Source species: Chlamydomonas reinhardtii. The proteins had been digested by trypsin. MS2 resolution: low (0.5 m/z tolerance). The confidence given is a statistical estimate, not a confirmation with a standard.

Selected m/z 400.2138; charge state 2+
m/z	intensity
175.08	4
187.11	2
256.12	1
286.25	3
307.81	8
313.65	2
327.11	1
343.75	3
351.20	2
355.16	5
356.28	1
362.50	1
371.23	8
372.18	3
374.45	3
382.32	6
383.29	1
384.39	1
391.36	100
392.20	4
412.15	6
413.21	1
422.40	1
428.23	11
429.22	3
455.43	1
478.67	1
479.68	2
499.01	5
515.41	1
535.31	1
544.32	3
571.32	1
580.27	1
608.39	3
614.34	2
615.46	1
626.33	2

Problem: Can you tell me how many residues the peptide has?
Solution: Residues: 7.

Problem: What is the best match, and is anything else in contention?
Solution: QGWGPVR
Probability correct: 0.95
Next best: n/a

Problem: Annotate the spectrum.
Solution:
p-H2O^2 391.36
y4 428.23
y3 371.23
y5^2 307.81
b4-NH3 412.15
b3-NH3 355.16
y1 175.08
b3 372.18
b4 429.22
b6-NH3 608.39
b4-NH3 13C 413.21
b3-NH3 13C 356.28

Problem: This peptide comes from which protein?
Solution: Uncharacterized protein (CHLRE_01g034100v5, A0A2K3E733), residues 1175 to 1181.

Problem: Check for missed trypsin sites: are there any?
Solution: The peptide contains none.